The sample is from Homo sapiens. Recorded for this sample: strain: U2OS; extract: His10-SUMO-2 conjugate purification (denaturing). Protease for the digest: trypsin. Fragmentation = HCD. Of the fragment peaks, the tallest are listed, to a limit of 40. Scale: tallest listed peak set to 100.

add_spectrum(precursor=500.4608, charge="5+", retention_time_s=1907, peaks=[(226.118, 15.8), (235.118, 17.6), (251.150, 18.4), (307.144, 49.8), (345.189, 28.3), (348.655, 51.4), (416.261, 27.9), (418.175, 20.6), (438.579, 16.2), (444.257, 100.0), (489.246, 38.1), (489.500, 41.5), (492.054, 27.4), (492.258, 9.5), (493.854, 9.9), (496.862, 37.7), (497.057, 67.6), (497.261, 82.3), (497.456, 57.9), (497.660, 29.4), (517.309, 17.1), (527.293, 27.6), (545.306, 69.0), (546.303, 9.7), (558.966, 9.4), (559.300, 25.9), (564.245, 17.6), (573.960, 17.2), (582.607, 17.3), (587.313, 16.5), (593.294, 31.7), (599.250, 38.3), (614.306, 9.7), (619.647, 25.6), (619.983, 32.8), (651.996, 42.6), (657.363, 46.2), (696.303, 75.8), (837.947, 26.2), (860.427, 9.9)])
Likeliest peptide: RTSVTPHQRLHFVDKPYEC[+57.0215]K - 0.99
Chemical formula: C110H172N34O31S
Monoisotopic mass: 2497.2648 Da
Precursor error: +1.1 ppm
From protein: Zinc finger protein 82 homolog (ZFP82, Q8N141)
Protein's organism: Homo sapiens
Assignments:
307.144 → y(2)
599.250 → y(4)
696.303 → y(5)
348.655 → y(5)^2
573.960 → y(13)^3
619.647 → y(14)^3
651.996 → y(15)^3
345.189 → b(3)
444.257 → b(4)
545.306 → b(5)
657.363 → b(11)^2
438.579 → b(11)^3
837.947 → b(14)^2
558.966 → b(14)^3
418.175 → y(3)-18
527.293 → b(5)-18
416.261 → a(4)
517.309 → a(5)
496.862 → parent-18^5
497.057 → parent-17^5
235.118 → int. PH
251.150 → int. LH
497.261 → parent-17^5 iso1
619.983 → y(14)^3 iso1